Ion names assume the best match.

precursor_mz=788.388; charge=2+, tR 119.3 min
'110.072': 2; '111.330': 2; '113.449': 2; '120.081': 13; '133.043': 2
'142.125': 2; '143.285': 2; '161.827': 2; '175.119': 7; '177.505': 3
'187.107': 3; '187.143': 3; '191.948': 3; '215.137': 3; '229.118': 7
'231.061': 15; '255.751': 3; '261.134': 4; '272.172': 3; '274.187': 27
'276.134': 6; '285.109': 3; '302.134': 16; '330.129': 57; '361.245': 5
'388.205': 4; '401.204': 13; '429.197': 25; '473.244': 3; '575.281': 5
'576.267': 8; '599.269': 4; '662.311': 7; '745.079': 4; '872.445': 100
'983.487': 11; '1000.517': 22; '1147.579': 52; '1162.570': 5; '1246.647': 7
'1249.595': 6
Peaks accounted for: 175.119 = y1, 274.187 = y2, 575.281 = y5, 662.311 = y6, 388.205 = y7^2, 872.445 = y8, 1000.517 = y9, 1147.579 = y10, 1246.647 = y11, 231.061 = b2, 330.129 = b3, 429.197 = b4, 576.267 = b5, 983.487 = b9-H2O, 302.134 = a3, 401.204 = a4, 276.134 = FQ internal, 599.269 = PISGED internal, 120.081 = imm(F)
Suggested sequence: N(+0.98)DVVFQPISGEDVR
How sure: high
Matched intensity: 85%
Source protein: Mucin-4 (MUC4, Q99102)
Location: 5273-5286
Organism: Homo sapiens
Neutral mass: 1574.761 Da

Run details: This one is from Homo sapiens. The sample: strain: OVCAR433; material: exosomes from cell culture; health: epithelial ovarian cancer; method: Q Exactive LC-MS/MS. The peptides result from digestion with trypsin. Fragmentation by HCD.